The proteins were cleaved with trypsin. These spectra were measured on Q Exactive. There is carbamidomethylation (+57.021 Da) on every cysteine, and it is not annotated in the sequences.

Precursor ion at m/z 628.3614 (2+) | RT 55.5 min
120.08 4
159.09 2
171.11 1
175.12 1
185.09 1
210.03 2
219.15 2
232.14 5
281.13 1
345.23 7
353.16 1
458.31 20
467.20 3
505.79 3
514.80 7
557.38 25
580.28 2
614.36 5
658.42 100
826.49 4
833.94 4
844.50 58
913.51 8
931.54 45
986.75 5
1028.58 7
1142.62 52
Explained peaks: y1 175.12 | y2 232.14 | y3 345.23 | y4 458.31 | y5 557.38 | y6 658.42 | y7 844.50 | y8 931.54 | y9 1028.58 | y9^2+ 514.80 | y11 1142.62 | b2 171.11 | y7-18 826.49 | y9-18^2+ 505.79 | b6-18 580.28 | internal PS 185.09 | immonium W 159.09
Call: LGGPSWTVLLGR
ID confidence: almost certain
Formula: C58H94N16O15
Calculated mass: 1254.7085 Da
Precursor mass error: -0.2 ppm
Matched intensity: 91%
Measured neutral mass: 1254.708 Da
Order not shown by the fragments: none